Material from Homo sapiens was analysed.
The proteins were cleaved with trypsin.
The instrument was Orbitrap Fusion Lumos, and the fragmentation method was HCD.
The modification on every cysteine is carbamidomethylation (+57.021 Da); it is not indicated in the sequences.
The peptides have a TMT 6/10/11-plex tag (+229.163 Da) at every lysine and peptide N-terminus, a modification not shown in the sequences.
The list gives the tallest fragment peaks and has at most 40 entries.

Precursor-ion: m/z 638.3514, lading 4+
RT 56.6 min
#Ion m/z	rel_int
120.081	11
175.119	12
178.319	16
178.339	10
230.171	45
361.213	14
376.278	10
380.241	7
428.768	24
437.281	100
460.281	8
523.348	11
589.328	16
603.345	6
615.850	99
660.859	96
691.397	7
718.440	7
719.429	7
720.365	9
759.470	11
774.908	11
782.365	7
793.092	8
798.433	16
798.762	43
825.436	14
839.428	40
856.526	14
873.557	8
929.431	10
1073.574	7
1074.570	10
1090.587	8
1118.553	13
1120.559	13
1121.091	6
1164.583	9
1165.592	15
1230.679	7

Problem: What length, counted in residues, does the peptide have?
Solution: It contains 15 residues.

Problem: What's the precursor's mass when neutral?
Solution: That works out to 2549.376 Da: (m/z − 1.00728) × 4.

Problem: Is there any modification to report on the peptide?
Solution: No, none.

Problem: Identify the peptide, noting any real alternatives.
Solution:
  MVEMQKDPMEPPRFK (99%)

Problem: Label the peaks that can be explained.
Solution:
m/z 376.278: y1 +K
m/z 523.348: y2 +F
m/z 873.557: y5 +PPR
m/z 437.281: y5 2+
m/z 615.850: y8 2+ +PME
m/z 361.213: b1 +M
m/z 460.281: b2 +V
m/z 589.328: b3 +E
m/z 720.365: b4 +M
m/z 603.345: b6 2+ +QK
m/z 660.859: b7 2+ +D
m/z 774.908: b9 2+ +PM
m/z 839.428: b10 2+ +E
m/z 759.470: y4-NH3
m/z 380.241: y4-NH3 2+
m/z 856.526: y5-NH3
m/z 428.768: y5-NH3 2+
m/z 120.081: immonium F
m/z 230.171: intact tag

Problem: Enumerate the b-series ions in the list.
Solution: b1, b2, b3, b4, b6, b7, b9 and b10.

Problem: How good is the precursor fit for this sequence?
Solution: m/z (calc) = 638.3517; error = -0.5 ppm.

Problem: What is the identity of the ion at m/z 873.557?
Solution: The peak at m/z 873.557 is assigned to y5, which represents the last 5 residues (PPRFK), charge 1+.

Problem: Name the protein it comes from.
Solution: SNW domain-containing protein 1 (SNW1, Q13573), residues 199 to 213.